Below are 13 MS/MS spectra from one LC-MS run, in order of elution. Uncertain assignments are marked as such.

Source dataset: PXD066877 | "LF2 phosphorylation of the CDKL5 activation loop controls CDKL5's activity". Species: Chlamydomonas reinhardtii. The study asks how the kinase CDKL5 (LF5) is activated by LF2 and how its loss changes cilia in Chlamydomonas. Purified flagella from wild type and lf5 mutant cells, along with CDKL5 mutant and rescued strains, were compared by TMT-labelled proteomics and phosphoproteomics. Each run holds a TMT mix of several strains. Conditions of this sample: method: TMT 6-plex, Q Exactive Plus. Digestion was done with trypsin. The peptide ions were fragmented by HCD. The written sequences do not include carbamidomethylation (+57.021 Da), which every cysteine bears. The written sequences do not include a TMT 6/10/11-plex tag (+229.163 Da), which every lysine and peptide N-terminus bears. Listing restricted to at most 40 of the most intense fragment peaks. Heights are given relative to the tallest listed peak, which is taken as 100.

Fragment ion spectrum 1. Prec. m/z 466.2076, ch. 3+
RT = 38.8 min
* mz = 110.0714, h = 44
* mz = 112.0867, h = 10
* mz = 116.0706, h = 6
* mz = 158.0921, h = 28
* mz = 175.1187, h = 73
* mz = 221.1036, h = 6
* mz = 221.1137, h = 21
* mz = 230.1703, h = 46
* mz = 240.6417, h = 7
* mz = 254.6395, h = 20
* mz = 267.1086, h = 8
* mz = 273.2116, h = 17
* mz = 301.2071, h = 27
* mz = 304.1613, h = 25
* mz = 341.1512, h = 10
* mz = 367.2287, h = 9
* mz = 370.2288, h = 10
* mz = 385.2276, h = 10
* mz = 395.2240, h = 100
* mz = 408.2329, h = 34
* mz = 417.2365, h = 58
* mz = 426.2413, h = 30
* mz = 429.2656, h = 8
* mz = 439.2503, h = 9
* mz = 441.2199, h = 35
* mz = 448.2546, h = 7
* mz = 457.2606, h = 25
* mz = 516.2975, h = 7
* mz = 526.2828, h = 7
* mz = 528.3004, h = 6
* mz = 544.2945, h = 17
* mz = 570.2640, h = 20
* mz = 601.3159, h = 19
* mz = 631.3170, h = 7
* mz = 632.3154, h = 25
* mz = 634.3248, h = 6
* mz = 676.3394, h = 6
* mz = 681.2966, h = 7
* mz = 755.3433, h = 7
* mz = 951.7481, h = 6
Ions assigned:
ion	m/z
y(1)	175.1187
y(2)	304.1613
y(3)	441.2199
y(3)++	221.1137
y(4)	570.2640
y(6)	755.3433
b(1)	301.2071
y(1)-NH3	158.0921
y(5)-NH3	681.2966
y(5)-NH3++	341.1512
b(2)-H3PO4	370.2288
b(3)-H3PO4	457.2606
b(4)-H3PO4	544.2945
b(5)-H3PO4	601.3159
a(1)	273.2116
internal EH	267.1086
Imm-H	110.0714
Imm-R-NH3	112.0867
tag ion	230.1703
Peptide candidates:
1) AS(ph)SSGQEHER (60%)
2) ASS(ph)SGQEHER (25%)
3) ASSS(ph)GQEHER (15%)

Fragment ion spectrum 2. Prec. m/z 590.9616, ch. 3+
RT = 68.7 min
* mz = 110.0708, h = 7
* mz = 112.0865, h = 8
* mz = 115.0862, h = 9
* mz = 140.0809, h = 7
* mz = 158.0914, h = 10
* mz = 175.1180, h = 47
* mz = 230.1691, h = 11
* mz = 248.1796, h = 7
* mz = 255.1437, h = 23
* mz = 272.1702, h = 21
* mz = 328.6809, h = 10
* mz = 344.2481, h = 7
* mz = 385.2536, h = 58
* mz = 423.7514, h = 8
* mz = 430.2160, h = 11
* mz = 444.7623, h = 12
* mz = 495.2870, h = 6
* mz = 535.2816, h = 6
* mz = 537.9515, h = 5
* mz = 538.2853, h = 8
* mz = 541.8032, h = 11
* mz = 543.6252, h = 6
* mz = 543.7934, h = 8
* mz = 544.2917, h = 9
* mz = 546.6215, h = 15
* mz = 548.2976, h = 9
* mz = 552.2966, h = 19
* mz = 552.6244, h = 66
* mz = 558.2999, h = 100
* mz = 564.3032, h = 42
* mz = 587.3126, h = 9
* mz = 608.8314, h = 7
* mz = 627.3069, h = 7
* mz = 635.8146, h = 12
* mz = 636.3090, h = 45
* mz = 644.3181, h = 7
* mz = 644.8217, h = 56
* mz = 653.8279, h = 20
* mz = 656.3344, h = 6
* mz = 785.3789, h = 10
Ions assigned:
ion	m/z
y(1)	175.1180
y(2)	272.1702
y(3)	385.2536
y(5)	587.3126
b(6)++	444.7623
y(1)-NH3	158.0914
y(2)-NH3	255.1437
y(6)-H3PO4	656.3344
y(7)-H3PO4	785.3789
y(12)-H3PO4++	644.3181
b(8)-H3PO4++	543.7934
b(10)-H3PO4++	644.8217
parent-H3PO4+++	558.2999
Imm-R-NH3	112.0865
tag ion	230.1691
b(8)-H3PO4++ M+1	544.2917
Peptide candidates:
1) RATSSRES(ph)SDLPR (90%)
2) RATSSRESS(ph)DLPR (5%)
Modified residues: phosphorylation on S8; Order not shown by the fragments: R1-R6, E7-S8, S9-D10

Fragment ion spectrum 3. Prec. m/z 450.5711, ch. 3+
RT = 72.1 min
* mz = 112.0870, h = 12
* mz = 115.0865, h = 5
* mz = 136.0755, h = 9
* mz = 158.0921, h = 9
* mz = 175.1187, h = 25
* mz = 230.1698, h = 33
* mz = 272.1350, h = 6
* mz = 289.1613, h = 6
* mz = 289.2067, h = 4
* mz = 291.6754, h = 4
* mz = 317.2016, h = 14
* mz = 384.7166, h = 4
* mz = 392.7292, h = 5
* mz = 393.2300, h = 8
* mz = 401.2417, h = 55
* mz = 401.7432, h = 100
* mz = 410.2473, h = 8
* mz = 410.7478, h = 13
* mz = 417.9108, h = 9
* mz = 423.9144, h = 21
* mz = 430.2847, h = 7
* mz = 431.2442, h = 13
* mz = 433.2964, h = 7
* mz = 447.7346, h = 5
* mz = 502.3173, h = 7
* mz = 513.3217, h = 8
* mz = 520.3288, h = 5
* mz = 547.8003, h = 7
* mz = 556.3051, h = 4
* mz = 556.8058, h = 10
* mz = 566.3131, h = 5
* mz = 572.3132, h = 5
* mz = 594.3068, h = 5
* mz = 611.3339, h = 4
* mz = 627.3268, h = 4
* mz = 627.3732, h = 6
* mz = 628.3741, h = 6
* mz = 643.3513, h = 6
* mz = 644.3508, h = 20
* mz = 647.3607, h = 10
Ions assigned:
ion	m/z
y(2)	433.2964
b(1)	317.2016
b(3)	431.2442
b(4)	594.3068
y(3)-H3PO4	502.3173
a(1)	289.2067
a(4)	566.3131
parent-H3PO4+++	417.9108
Imm-R-NH3	112.0870
Imm-Y	136.0755
tag ion	230.1698
Peptide candidates:
1) SGGYRS(ph)GK (65%)
2) SGGY(ph)RSGK (25%)

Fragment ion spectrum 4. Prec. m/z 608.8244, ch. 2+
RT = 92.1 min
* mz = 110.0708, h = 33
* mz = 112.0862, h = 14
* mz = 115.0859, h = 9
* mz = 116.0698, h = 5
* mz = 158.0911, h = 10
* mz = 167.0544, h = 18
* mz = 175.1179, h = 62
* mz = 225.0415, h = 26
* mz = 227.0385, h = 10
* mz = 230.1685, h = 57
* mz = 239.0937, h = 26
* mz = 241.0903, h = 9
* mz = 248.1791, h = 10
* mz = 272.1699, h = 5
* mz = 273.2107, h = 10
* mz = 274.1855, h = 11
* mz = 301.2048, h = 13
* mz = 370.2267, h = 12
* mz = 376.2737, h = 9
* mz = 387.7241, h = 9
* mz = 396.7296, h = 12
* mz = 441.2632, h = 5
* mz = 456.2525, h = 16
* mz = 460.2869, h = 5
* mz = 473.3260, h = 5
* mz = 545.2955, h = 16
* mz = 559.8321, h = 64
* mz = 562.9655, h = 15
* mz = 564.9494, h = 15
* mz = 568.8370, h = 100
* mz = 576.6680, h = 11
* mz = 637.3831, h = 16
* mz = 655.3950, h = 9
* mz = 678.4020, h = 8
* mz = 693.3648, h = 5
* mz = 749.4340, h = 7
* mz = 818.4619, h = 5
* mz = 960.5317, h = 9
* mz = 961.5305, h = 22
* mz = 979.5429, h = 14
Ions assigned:
ion	m/z
y(1)	175.1179
y(6)	678.4020
y(7)	749.4340
b(1)	301.2048
y(1)-NH3	158.0911
y(8)-H3PO4	818.4619
b(2)-H3PO4	370.2267
b(3)-H3PO4	441.2632
b(5)-H3PO4	637.3831
b(6)-H3PO4++	387.7241
a(1)	273.2107
parent-H3PO4++	559.8321
Imm-H	110.0708
Imm-R-NH3	112.0862
tag ion	230.1685
Peptide candidates:
1) AS(ph)APVHVAR (99%)
Modified residues: phosphorylation on S2; Order not shown by the fragments: P4-A8

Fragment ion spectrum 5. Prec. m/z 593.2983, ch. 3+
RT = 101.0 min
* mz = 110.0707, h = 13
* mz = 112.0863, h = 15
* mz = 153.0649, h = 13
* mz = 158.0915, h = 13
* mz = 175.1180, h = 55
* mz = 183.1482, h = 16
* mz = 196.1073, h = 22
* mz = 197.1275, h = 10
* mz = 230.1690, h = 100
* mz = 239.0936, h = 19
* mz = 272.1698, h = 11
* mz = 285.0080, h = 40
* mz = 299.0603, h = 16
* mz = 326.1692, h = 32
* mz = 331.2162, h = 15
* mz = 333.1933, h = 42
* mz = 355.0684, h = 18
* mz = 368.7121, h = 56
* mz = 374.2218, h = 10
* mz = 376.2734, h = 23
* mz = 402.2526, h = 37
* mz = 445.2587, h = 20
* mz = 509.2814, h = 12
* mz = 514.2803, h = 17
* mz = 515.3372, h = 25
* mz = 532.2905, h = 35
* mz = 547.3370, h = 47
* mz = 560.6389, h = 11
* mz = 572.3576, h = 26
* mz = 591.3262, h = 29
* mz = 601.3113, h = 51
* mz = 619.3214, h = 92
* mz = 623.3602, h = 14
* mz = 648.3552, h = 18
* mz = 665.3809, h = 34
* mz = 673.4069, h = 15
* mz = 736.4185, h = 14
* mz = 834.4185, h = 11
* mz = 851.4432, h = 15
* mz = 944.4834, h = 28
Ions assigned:
ion	m/z
y(1)	175.1180
y(2)	331.2162
b(2)	374.2218
b(3)	445.2587
b(4)	532.2905
b(5)	619.3214
b(8)	944.4834
y(1)-NH3	158.0915
y(6)-H3PO4	665.3809
y(6)-H3PO4++	333.1933
y(7)-H3PO4	736.4185
y(7)-H3PO4++	368.7121
y(8)-H3PO4	851.4432
b(4)-H2O	514.2803
b(5)-H2O	601.3113
a(5)	591.3262
parent-H3PO4+++	560.6389
internal PID	326.1692
Imm-R-NH3	112.0863
tag ion	230.1690
Peptide candidates:
1) SGASSPIDAPAS(ph)PRR (99%)
Modified residues: phosphorylation on S12; Order not shown by the fragments: S1-G2, P6-D8, A9-P13

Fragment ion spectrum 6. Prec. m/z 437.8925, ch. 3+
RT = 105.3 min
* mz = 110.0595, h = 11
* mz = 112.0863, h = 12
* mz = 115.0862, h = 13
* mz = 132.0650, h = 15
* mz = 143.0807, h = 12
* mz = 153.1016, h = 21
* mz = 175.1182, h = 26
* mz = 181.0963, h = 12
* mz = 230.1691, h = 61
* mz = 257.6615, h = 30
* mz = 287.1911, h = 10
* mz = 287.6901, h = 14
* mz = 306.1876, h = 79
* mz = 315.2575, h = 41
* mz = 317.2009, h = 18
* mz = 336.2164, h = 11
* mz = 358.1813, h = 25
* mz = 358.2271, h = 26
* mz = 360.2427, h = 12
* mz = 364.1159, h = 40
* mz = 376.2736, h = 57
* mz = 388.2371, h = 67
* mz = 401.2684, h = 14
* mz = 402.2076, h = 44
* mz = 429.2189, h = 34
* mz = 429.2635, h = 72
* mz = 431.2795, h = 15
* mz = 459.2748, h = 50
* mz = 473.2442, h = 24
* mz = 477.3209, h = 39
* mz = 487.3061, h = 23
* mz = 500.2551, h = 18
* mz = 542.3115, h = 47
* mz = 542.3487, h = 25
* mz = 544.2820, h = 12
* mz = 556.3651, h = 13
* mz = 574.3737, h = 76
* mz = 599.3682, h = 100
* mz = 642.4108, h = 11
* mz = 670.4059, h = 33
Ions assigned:
ion	m/z
y(1)	175.1182
b(1)	287.1911
b(2)	358.2271
b(3)	429.2635
b(4)	542.3487
b(5)	599.3682
b(6)	670.4059
y(4)-H3PO4	402.2076
y(5)-H3PO4	473.2442
y(6)-H3PO4	544.2820
a(3)	401.2684
a(6)	642.4108
Imm-R-NH3	112.0863
tag ion	230.1691
Peptide candidates:
1) GAALGAAAGTS(ph)R (70%)
2) GAALGAAAGT(ph)SR (25%)

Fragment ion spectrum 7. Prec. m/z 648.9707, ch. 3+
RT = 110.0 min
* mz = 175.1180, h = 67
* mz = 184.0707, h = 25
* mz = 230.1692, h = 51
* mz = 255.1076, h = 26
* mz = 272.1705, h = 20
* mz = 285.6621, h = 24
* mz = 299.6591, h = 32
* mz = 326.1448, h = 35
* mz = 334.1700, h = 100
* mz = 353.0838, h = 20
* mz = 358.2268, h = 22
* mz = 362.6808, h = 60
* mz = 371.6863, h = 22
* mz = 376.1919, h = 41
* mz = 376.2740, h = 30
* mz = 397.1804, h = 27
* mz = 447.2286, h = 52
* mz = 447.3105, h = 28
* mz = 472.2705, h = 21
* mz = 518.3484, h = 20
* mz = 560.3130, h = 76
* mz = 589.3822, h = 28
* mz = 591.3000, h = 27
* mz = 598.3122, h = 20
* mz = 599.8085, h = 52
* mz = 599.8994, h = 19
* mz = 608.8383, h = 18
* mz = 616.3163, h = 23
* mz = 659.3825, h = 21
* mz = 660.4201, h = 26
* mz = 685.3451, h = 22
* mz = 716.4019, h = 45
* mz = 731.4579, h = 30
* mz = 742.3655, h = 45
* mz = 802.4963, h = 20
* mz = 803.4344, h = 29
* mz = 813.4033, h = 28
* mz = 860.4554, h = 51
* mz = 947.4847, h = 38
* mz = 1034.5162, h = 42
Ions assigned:
ion	m/z
y(1)	175.1180
y(4)	376.1919
y(5)	447.2286
y(6)	560.3130
y(7)	659.3825
y(8)	716.4019
y(9)	803.4344
y(10)	860.4554
y(11)	947.4847
y(12)	1034.5162
b(2)	358.2268
b(4)	472.2705
b(6)-H3PO4	598.3122
b(7)-H3PO4	685.3451
b(8)-H3PO4	742.3655
b(9)-H3PO4	813.4033
internal AGGS(ph)	353.0838
tag ion	230.1692
Peptide candidates:
1) GAGGS(ph)GSGASSGSGVLAGGSR (65%)
2) GAGGSGS(ph)GASSGSGVLAGGSR (30%)

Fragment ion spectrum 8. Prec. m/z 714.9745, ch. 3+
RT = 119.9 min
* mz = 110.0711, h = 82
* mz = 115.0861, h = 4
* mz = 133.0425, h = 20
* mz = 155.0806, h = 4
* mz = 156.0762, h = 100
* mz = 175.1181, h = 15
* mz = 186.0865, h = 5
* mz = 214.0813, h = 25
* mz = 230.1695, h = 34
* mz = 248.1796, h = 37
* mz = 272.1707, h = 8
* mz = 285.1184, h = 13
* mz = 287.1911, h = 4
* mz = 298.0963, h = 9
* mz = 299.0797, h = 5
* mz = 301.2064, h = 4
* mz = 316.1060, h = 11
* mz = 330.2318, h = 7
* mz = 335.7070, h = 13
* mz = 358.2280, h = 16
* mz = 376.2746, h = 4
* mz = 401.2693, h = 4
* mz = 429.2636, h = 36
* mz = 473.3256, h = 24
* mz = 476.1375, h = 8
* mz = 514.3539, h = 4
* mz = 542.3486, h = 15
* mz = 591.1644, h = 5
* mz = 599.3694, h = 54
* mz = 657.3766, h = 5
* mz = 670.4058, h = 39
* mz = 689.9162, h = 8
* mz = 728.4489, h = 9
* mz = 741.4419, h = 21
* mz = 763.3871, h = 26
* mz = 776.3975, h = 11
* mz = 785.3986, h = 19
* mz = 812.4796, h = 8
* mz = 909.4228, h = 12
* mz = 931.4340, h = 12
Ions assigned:
ion	m/z
y(1)	156.0762
y(2)	316.1060
y(3)	476.1375
y(4)	591.1644
b(1)	287.1911
b(2)	358.2280
b(3)	429.2636
b(4)	542.3486
b(5)	599.3694
b(6)	670.4058
b(7)	741.4419
b(8)	812.4796
y(2)-H2O	298.0963
b(15)-H3PO4++	785.3986
a(2)	330.2318
a(3)	401.2693
a(4)	514.3539
Imm-H	110.0711
Imm-C(cam)	133.0425
tag ion	230.1695
Peptide candidates:
1) GAALGAAAGTS(ph)RCVDCCH (55%)
2) GAALGAAAGT(ph)SRCVDCCH (40%)

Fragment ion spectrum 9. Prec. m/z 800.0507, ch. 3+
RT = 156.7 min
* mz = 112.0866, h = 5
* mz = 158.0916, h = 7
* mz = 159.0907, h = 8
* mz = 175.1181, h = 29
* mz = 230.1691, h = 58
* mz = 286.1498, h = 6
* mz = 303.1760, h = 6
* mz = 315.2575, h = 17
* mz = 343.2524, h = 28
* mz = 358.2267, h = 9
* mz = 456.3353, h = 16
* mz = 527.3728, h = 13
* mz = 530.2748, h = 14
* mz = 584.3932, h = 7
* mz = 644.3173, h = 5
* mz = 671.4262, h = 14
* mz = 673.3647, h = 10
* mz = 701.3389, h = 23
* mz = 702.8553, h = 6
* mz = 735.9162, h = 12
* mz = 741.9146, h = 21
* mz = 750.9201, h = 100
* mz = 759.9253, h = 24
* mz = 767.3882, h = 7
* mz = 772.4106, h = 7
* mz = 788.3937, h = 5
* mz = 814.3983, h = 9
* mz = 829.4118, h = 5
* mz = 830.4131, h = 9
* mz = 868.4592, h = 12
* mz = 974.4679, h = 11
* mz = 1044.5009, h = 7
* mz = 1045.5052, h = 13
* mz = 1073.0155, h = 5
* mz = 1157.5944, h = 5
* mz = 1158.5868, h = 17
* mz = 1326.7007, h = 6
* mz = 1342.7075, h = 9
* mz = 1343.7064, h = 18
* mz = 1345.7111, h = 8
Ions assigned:
ion	m/z
y(1)	175.1181
y(2)	303.1760
b(1)	358.2267
b(4)	673.3647
b(5)	788.3937
y(1)-NH3	158.0916
y(2)-NH3	286.1498
y(8)-H3PO4	868.4592
y(14)-H3PO4++	814.3983
parent-H3PO4+++	767.3882
Imm-R-NH3	112.0866
Imm-W	159.0907
tag ion	230.1691
Peptide candidates:
1) QLSDDRSSQWPNT(ph)LSAQR (45%)
2) QLSDDRSSQWPNTLS(ph)AQR (40%)

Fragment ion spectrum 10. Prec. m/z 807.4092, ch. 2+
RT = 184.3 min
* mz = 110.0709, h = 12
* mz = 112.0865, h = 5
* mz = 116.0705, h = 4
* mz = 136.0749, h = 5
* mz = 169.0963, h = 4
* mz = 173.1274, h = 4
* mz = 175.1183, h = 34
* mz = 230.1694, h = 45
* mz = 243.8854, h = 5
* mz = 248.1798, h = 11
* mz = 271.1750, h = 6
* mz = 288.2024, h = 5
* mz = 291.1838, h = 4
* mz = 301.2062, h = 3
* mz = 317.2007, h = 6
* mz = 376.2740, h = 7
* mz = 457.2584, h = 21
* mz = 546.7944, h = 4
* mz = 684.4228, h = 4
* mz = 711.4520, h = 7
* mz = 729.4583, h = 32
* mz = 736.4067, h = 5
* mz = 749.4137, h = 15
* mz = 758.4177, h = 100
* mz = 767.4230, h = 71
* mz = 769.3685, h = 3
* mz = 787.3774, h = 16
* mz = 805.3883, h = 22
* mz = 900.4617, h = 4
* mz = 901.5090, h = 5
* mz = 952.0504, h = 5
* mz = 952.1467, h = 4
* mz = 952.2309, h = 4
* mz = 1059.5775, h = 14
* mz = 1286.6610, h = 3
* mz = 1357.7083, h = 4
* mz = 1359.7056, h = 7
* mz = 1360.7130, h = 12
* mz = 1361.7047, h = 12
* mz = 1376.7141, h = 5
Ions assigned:
ion	m/z
y(1)	175.1183
y(2)	288.2024
y(7)	729.4583
y(9)	901.5090
y(11)	1059.5775
b(1)	317.2007
y(2)-NH3	271.1750
y(7)-H2O	711.4520
b(3)-H3PO4	457.2584
b(7)-H3PO4	787.3774
b(8)-H3PO4	900.4617
parent-H3PO4++	758.4177
Imm-R-NH3	112.0865
tag ion	230.1694
Peptide candidates:
1) SGT(ph)GTGDILAGSLR (95%)
Modified residues: phosphorylation on T3; Order not shown by the fragments: G2-T3, G4-T5, G6-D7, I8-S12

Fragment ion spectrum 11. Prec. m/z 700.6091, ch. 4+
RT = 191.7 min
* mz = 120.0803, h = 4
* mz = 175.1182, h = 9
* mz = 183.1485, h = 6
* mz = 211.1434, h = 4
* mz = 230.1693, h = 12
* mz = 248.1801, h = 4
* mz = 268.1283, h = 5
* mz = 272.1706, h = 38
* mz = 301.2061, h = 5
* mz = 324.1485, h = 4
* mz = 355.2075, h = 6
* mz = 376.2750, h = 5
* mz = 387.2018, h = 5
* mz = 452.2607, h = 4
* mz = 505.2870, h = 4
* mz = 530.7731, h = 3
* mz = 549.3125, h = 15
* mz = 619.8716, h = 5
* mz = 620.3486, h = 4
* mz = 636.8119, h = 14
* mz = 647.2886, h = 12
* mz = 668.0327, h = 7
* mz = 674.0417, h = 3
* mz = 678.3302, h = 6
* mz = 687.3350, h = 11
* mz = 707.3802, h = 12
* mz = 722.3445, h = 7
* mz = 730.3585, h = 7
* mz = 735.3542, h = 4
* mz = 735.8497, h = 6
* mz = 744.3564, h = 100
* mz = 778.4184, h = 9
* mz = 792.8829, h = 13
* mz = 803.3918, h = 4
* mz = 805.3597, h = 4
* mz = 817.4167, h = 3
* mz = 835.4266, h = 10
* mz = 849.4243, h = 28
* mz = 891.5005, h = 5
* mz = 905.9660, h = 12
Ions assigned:
ion	m/z
y(1)	175.1182
y(2)	272.1706
y(5)	647.2886
y(5)++	324.1485
y(7)	805.3597
b(1)	301.2061
b(6)	803.3918
b(8)++	530.7731
b(10)++	636.8119
b(11)++	687.3350
b(12)++	744.3564
b(13)++	792.8829
b(14)++	849.4243
b(15)++	905.9660
y(3)-H3PO4	355.2075
y(4)-H3PO4	452.2607
y(5)-H3PO4	549.3125
y(6)-H3PO4	620.3486
y(7)-H3PO4	707.3802
y(8)-H3PO4	778.4184
y(9)-H3PO4	891.5005
b(11)-H2O++	678.3302
b(12)-H2O++	735.3542
b(12)-NH3++	735.8497
internal PL-CO	183.1485
internal PL	211.1434
tag ion	230.1693
Peptide candidates:
1) ACAGVDRTPDTNPLLLASAPPT(ph)PR (99%)
Modified residues: phosphorylation on T22; Order not shown by the fragments: C2-D6, R7-T8, P9-D10, L16-A17, S18-A19, P20-T22

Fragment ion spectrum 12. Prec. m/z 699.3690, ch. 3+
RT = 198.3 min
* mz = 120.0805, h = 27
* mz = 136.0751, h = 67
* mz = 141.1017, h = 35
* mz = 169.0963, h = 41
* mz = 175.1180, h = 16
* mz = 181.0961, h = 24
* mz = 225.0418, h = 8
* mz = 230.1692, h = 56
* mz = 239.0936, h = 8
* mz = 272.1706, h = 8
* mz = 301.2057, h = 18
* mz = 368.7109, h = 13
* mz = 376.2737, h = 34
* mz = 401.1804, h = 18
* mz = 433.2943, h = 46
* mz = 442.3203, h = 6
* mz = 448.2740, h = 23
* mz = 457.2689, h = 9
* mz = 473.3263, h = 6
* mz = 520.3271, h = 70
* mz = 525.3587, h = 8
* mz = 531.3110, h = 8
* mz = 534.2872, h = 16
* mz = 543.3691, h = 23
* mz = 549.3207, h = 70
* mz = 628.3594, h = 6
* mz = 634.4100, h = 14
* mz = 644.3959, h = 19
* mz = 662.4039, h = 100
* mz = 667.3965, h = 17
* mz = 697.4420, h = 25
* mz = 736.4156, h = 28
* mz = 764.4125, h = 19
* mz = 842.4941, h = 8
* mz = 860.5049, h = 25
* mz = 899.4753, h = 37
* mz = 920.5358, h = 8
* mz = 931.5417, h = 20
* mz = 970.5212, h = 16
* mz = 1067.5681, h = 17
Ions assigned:
ion	m/z
y(1)	376.2737
y(2)	433.2943
y(3)	520.3271
y(4)	667.3965
b(1)	301.2057
b(2)	448.2740
b(3)	549.3207
b(4)	662.4039
b(6)	860.5049
b(7)	931.5417
y(5)-H3PO4	736.4156
y(5)-H3PO4++	368.7109
y(6)-H3PO4	899.4753
y(7)-H3PO4	970.5212
y(8)-H3PO4	1067.5681
y(8)-H3PO4++	534.2872
b(3)-H2O	531.3110
b(4)-H2O	644.3959
b(6)-H2O	842.4941
a(4)	634.4100
internal AP-CO	141.1017
internal AP	169.0963
Imm-F	120.0805
Imm-Y	136.0751
tag ion	230.1692
Peptide candidates:
1) AFTLPTAPAYS(ph)FSGK (99%)
Modified residues: phosphorylation on S11; Order not shown by the fragments: P5-T6, P8-S11

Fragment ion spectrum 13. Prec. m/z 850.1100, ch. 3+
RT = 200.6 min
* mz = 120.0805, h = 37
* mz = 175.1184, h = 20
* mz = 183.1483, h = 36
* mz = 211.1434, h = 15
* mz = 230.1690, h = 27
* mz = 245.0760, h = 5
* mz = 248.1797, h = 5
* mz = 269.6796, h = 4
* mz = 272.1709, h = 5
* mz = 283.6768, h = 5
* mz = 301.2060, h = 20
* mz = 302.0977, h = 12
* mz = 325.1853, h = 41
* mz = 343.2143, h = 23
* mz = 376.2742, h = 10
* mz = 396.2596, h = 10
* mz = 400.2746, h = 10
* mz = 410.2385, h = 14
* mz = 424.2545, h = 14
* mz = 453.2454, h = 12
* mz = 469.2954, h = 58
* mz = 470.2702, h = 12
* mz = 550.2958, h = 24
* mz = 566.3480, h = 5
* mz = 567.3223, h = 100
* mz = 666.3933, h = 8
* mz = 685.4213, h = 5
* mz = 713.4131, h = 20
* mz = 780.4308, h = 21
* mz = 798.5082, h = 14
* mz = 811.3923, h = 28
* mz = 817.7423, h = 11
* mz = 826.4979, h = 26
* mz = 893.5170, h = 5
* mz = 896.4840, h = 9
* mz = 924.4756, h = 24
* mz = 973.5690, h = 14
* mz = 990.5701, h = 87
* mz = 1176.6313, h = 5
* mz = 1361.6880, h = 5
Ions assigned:
ion	m/z
y(1)	175.1184
y(4)	470.2702
y(5)	567.3223
y(6)	666.3933
y(7)	780.4308
y(8)	893.5170
y(9)	990.5701
b(1)	301.2060
b(2)	400.2746
b(5)	811.3923
b(6)	924.4756
y(4)-NH3	453.2454
y(5)-NH3	550.2958
y(6)-NH3++	325.1853
b(3)-H3PO4	469.2954
b(4)-H3PO4	566.3480
b(5)-H3PO4	713.4131
b(6)-H3PO4	826.4979
b(7)-H3PO4	973.5690
b(11)-H3PO4	1361.6880
a(6)	896.4840
internal PI-CO	183.1483
internal PI	211.1434
internal DE	245.0760
internal DEG	302.0977
internal VPIN	424.2545
Imm-F	120.0805
tag ion	230.1690
Peptide candidates:
1) AVS(ph)PFIFSDEGVPINVPPPTR (99%)
Modified residues: phosphorylation on S3; Order not shown by the fragments: S3-F5, F7-V12, P18-T20